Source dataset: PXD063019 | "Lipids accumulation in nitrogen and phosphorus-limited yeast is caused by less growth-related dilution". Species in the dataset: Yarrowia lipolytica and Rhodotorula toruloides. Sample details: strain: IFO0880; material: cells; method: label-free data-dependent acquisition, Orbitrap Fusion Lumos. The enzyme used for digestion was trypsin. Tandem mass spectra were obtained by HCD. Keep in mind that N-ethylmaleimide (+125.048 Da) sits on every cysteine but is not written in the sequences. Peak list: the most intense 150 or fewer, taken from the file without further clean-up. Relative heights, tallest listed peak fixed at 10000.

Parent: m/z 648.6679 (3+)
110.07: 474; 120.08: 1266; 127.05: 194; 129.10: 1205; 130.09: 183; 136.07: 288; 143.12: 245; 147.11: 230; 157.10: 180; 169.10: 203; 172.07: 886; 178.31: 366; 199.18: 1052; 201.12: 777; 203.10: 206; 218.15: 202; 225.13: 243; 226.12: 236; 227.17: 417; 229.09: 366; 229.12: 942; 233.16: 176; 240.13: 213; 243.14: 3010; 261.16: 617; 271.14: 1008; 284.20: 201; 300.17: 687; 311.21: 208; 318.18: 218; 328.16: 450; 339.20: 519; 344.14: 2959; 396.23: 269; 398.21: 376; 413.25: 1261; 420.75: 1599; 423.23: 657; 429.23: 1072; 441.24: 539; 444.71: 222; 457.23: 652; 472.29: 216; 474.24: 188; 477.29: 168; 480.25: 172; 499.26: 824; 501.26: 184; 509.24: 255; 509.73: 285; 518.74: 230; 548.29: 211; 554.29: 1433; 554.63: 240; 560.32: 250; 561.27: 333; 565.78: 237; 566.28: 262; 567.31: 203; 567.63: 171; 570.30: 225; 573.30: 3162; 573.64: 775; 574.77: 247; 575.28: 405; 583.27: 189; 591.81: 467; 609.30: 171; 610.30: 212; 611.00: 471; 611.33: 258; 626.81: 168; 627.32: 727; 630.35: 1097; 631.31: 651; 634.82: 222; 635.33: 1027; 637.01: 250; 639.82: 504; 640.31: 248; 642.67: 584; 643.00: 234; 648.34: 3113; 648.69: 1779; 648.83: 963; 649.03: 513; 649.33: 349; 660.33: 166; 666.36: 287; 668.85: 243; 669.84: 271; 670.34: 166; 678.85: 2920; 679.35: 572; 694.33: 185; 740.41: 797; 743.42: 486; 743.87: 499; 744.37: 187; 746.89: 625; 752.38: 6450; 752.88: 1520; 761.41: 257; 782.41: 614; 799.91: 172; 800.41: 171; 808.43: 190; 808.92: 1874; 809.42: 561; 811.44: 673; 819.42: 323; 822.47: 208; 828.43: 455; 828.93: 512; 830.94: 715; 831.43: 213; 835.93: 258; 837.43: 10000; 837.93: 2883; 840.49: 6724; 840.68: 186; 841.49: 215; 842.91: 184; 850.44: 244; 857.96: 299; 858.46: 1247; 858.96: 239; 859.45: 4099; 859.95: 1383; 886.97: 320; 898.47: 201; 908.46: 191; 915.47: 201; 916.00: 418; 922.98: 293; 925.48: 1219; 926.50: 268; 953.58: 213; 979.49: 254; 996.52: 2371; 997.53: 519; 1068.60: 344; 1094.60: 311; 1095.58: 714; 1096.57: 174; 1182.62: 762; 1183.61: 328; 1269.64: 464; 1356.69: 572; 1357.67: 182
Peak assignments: 147.11 (y1); 261.16 (y2); 398.21 (y3); 499.26 (y4); 627.32 (y5); 740.41 (y6); 811.44 (y7); 925.48 (y8); 996.52 (y9); 1095.58 (y10); 548.29 (y10 2+); 1182.62 (y11); 591.81 (y11 2+); 1269.64 (y12); 635.33 (y12 2+); 1356.69 (y13); 678.85 (y13 2+); 752.38 (y14 2+); 808.92 (y15 2+); 837.43 (y16 2+); 886.97 (y17 2+); 915.47 (y18 2+); 172.07 (b3); 271.14 (b4); 328.16 (b5); 441.24 (b6); 129.10 (y1-H2O); 130.09 (y1-NH3); 243.14 (y2-H2O); 609.30 (y5-H2O); 610.30 (y5-NH3); 908.46 (y8-NH3); 979.49 (y9-NH3); 626.81 (y12-NH3 2+); 669.84 (y13-H2O 2+); 743.87 (y14-NH3 2+); 799.91 (y15-H2O 2+); 828.43 (y16-H2O 2+); 828.93 (y16-NH3 2+); 423.23 (b6-H2O); 570.30 (b7-H2O); 300.17 (a5); 413.25 (a6); 642.67 (parent-H2O 3+); 157.10 (internal GV); 318.18 (internal GLF); 110.07 (imm(H)); 120.08 (imm(F)); 643.00 (parent-H2O 3+ iso1); 670.34 (y13-H2O 2+ iso1); 679.35 (y13 2+ iso1); 744.37 (y14-NH3 2+ iso1); 752.88 (y14 2+ iso1); 800.41 (y15-H2O 2+ iso1); 809.42 (y15 2+ iso1); 837.93 (y16 2+ iso1); 997.53 (y9 iso1)
Candidates, best first:
1) GGGVGLFSSSVANALQTHNK, probability 99%
Monoisotopic mass: 1942.9861 Da; Precursor error: -2.2 ppm; Intensity explained: 50%; Cleavages seen: 18 of 19; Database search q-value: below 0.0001; Precursor neutral mass: 1942.982 Da; Peptide ends: one end was not made by the enzyme